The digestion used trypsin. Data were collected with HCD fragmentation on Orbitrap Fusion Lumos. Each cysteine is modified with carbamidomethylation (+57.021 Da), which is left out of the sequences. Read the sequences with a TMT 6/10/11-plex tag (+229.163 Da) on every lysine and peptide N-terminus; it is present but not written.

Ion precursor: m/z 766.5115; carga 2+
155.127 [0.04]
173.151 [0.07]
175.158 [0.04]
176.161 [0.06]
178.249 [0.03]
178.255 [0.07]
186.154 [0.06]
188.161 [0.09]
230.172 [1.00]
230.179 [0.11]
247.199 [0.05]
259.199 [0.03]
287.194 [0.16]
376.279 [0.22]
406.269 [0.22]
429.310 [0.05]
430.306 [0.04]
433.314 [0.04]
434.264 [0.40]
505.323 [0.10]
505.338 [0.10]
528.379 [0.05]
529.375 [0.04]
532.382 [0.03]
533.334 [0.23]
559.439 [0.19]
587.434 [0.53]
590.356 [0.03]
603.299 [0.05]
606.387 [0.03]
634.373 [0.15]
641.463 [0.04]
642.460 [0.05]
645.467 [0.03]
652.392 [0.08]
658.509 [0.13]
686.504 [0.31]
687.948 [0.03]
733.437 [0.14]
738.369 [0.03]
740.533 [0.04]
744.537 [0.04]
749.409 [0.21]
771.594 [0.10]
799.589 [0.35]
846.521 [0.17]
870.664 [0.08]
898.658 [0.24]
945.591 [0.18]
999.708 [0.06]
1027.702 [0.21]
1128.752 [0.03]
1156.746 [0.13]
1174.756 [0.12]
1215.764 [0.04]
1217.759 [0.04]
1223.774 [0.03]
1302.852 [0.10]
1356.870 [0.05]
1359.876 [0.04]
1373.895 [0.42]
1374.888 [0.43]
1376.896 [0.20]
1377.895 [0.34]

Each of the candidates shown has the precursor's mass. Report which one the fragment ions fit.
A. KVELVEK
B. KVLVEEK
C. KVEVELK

B = KVLVEEK.

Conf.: 0.99
Matched peaks: 376.279 = y1, 505.323 = y2, 634.373 = y3, 733.437 = y4, 846.521 = y5, 945.591 = y6, 587.434 = b1, 686.504 = b2, 799.589 = b3, 898.658 = b4, 1027.702 = b5, 1156.746 = b6, 559.439 = a1, 658.509 = a2, 771.594 = a3, 870.664 = a4, 999.708 = a5, 1128.752 = a6, 230.172 = cleaved tag